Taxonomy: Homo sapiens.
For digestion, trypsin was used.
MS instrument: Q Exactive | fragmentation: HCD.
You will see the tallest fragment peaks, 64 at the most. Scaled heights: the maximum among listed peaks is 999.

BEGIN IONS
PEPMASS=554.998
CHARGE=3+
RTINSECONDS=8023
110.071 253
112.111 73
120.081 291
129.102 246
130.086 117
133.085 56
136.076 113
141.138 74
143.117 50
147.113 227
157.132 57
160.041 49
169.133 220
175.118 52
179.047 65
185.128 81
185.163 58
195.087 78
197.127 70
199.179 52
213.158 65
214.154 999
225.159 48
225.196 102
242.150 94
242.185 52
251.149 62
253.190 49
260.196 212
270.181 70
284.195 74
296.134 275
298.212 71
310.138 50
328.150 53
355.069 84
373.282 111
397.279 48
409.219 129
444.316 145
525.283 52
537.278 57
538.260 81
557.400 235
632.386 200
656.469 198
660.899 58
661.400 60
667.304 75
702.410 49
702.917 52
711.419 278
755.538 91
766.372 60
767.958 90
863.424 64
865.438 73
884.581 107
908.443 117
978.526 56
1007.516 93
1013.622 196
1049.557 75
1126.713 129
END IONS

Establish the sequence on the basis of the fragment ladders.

Converting the precursor at m/z 554.998 (3+) to neutral mass gives 1661.972 Da.

Take water plus a proton (19.018) as the start and read the y series from the C-terminus:
y1 147.113: +128.095 = K
y2 260.196: +113.083 = L/I
y3 373.282: +113.086 = L/I
y4 444.316: +71.034 = A
y5 557.400: +113.084 = L/I
y6 656.469: +99.069 = V
y7 755.538: +99.069 = V
y8 884.581: +129.043 = E
y9 1013.622: +129.041 = E
y10 1126.713: +113.091 = L/I
Last y ion to whole peptide (MH+): 536.27 = residues left unassigned

b-ion series, N-terminus onward, starting at 1.007 (a proton):
b2 242.150: +241.143 = a gap that fits L/I + Q (order open)
b(n) 537.278: +295.128 = residues left unassigned
b(n) 908.443: +371.165 = residues left unassigned
b(n) 1007.516: +99.073 = V

These steps get as far as [241.143 Da][295.128 Da]LEEVVLALLK, leaving the gaps open. Read L as L or I.

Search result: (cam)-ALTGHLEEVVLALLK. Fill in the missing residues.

241.143: (cam)-AL, 241.143 by calculation
295.128: TGH, 295.128 by calculation
The whole peptide comes to 1661.972 Da, against 1661.972 measured.

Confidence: 85%
Peak identities: 110.071: immonium H; 129.102: y1-H2O; 130.086: y1-NH3; 147.113: y1; 157.132: internal-LA-CO; 185.128: internal-LA; 185.163: internal-VL-CO; 195.087: internal-GH; 213.158: internal-VL; 214.154: a2; 242.150: b2; 242.185: y2-H2O; 251.149: internal-HL; 260.196: y2; 284.195: internal-VLA; 296.134: internal-TGH; 298.212: internal-LAL; 373.282: y3; 397.279: internal-VLAL; 409.219: internal-LTGH; 444.316: y4; 537.278: b5; 557.400: y5; 632.386: y11++; 656.469: y6; 660.899: y12++; 661.400: y12++ M+1; 711.419: y13++; 755.538: y7; 767.958: y14++; 884.581: y8; 908.443: b8; 1007.516: b9; 1013.622: y9; 1126.713: y10